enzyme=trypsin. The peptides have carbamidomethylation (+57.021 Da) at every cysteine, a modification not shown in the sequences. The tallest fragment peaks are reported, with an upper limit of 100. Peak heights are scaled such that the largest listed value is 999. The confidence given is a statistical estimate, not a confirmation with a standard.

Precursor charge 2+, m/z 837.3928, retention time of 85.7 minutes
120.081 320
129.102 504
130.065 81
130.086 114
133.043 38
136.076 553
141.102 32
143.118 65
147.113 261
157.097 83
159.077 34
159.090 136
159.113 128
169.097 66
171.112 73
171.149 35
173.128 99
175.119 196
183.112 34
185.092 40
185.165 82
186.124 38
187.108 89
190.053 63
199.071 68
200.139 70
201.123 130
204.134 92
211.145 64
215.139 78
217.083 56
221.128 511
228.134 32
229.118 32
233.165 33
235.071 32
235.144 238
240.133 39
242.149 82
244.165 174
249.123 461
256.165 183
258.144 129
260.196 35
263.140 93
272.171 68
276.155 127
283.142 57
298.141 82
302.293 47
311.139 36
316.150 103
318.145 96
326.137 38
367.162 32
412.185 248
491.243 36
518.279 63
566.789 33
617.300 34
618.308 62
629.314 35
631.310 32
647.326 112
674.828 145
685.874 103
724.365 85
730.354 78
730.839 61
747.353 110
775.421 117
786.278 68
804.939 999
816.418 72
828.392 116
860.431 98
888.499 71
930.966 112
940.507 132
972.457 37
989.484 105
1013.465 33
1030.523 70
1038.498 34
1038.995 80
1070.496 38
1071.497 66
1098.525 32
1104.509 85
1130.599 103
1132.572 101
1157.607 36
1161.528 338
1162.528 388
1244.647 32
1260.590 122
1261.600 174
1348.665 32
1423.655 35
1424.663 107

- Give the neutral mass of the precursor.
  (m/z − 1.00728) × 2 = 1672.771 Da.

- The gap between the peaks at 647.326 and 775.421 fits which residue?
  The residue matching the gap of 128.095 is lysine (K), residue mass 128.095.

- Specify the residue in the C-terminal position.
  That is lysine (K).

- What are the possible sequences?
  - (pyro)-QDVSEDEIKELEEK: 99%

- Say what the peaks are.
  y1-H2O = 129.10 | y1-NH3 = 130.09 | y1 = 147.11 | a2 = 199.07 | y2-H2O = 258.14 | y2 = 276.16 | a3 = 298.14 | b3 = 326.14 | y4 = 518.28 | y9++ = 566.79 | y5-H2O = 629.31 | y10++ = 631.31 | y5 = 647.33 | y11++ = 674.83 | y12++ = 724.37 | y6 = 775.42 | b7 = 786.28 | parent-H2O++ = 828.39 | y7 = 888.50 | y9 = 1132.57 | y10 = 1261.60 | y11 = 1348.67
Likely interfering peptide: TFYVGDEIEQDDIK (2+, m/z 836.39): b2 = 249.12 | y2 = 260.20 | b3 = 412.19 | y5 = 618.31 | y6 = 747.35 | y7 = 860.43 | y8 = 989.48 | y9 = 1104.51 | y10 = 1161.53 | y11 = 1260.59 | y12 = 1423.66